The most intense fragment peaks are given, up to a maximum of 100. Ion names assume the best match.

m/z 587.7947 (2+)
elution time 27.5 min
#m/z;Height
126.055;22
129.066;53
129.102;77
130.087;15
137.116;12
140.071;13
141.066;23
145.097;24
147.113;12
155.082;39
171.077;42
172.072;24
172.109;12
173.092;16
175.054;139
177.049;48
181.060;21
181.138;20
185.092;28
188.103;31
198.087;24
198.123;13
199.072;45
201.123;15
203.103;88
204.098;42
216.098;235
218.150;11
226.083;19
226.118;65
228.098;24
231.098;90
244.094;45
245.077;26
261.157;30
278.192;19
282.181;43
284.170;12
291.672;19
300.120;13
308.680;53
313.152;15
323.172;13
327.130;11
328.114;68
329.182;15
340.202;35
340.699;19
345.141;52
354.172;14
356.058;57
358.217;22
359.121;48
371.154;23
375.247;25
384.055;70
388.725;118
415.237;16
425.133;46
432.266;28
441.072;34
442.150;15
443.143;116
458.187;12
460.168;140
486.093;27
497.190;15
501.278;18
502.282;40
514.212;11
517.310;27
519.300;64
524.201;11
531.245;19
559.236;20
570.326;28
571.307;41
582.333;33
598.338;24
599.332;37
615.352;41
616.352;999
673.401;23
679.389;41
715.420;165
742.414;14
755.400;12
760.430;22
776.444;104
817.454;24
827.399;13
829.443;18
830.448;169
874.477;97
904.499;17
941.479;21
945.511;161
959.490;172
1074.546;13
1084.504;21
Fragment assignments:
155.082 → internal-GP
181.138 → y1
185.092 → internal-PS
188.103 → a2
198.087 → b2-H2O
199.072 → b2-NH3
216.098 → b2
226.083 → internal-NE-H2O
244.094 → internal-NE
245.077 → internal-ED
278.192 → y2
308.680 → y6 2+
327.130 → b3-H2O
328.114 → b3-NH3
345.141 → b3
358.217 → y7 2+
359.121 → internal-NED
375.247 → y3
415.237 → y4-NH3
432.266 → y4
443.143 → b4-NH3
458.187 → internal-NEDV
460.168 → b4
519.300 → y5
531.245 → a5
559.236 → b5
598.338 → y6-H2O
599.332 → y6-NH3
616.352 → y6
715.420 → y7
830.448 → y8
941.479 → y9-H2O
959.490 → y9
Top hit: TNEDVPSGPPR[Label:13C(6)] - 0.99
Modified residues: a heavy SILAC label on R11
Molecular formula: C42[13C]6H77N15O19
Calculated mass: 1173.5721 Da
Precursor error: +2.3 ppm
Matched intensity: 54%
Bonds covered: 9 of 10
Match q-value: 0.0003
Protein's organism: Homo sapiens
Measured neutral mass: 1173.575 Da
Residues the ladder does not order: T1-N2

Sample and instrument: Organism: Homo sapiens. Experimental condition: strain: HAP1; material: cells; dose: 5 µM; time: 4 hours; extract: diGly (ubiquitin remnant) peptide enrichment. Enzyme used for proteolysis: trypsin. MS instrument: Q Exactive Plus | fragmentation: HCD.